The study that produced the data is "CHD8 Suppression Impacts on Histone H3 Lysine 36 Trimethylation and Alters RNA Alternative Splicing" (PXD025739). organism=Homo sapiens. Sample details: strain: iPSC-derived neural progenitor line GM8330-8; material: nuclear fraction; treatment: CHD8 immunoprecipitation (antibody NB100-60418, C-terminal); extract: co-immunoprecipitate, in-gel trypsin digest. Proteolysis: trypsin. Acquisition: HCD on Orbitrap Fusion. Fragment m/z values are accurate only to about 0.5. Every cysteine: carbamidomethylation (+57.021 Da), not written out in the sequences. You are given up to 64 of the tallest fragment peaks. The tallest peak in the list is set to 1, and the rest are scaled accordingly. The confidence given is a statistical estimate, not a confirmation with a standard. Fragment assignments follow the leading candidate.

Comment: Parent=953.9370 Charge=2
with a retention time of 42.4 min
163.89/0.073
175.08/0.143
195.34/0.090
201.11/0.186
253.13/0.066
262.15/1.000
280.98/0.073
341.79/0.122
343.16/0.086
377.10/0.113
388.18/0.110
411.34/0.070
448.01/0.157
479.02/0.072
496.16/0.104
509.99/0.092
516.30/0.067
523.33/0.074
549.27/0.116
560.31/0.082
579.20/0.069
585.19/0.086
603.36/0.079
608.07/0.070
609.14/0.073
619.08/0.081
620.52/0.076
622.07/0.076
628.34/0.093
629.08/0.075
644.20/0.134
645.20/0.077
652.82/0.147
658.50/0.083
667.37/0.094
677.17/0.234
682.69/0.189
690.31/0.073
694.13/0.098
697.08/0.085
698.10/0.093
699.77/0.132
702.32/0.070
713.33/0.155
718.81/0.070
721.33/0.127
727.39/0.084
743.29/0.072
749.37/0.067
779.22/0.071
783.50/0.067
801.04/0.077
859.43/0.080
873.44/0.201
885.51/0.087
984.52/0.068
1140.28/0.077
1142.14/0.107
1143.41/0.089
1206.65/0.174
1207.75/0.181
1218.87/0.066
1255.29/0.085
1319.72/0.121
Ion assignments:
175.08: y1
201.11: b2
262.15: y2
377.10: y3
411.34: b4-NH3
448.01: y4
549.27: y5
560.31: a5
677.17: y6
873.44: y8
984.52: y9-H2O
1206.65: y11
1319.72: y12
Call: AELNCLGM(ox)EPVQTAN(deam)SR
Probability: 99%
PTMs: oxidation on M8 and deamidation on N15
Elemental formula: C76H127N23O30S2
Theoretical neutral mass: 1905.8561 Da
Explained intensity: 36%
Bonds covered: 10 of 16
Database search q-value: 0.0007
Source protein: Chromodomain-helicase-DNA-binding protein 8 (CHD8, Q9HCK8)
Position in protein: 2374-2390
Neutral mass: 1905.859 Da